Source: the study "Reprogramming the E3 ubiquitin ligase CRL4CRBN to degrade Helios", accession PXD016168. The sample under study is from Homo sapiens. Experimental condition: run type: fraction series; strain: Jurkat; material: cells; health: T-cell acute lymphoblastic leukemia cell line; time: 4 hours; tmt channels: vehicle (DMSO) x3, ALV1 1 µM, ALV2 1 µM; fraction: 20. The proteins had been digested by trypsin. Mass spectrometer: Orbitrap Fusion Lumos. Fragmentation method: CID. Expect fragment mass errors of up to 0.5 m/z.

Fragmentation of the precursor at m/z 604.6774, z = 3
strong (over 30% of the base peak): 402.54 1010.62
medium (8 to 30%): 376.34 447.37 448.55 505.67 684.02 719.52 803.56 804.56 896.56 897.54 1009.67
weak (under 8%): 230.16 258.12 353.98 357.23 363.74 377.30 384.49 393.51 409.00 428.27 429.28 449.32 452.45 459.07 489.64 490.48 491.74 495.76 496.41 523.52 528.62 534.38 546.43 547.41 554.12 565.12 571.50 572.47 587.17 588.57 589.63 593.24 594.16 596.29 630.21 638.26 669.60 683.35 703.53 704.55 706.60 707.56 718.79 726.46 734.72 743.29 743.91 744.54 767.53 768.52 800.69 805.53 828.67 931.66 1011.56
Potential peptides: {"(+229.16)-AFGYVEIPC(+57.02)VAK(+229.16)": "99%"}
Elemental formula: C79[13C]8H136N16[15N]2O21S | Explained intensity: 56% | Cleavages seen: 6 of 11 | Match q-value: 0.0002 | Source protein: Phosphopantothenoylcysteine decarboxylase (PPCDC, Q96CD2) | Residues: 158-169 | Protein's organism: Homo sapiens | Stretches of unproven order: A1-E6
Assignments:
402.54 y5 2+
505.67 b7 2+
803.56 y5
1009.67 b7
447.37 y2
896.56 b6
376.34 y1
459.07 y6 2+
496.41 b7-H2O 2+
546.43 y3
706.60 y4
547.41 y3 M+1
377.30 y1 M+1
554.12 b8 2+
707.56 y4 M+1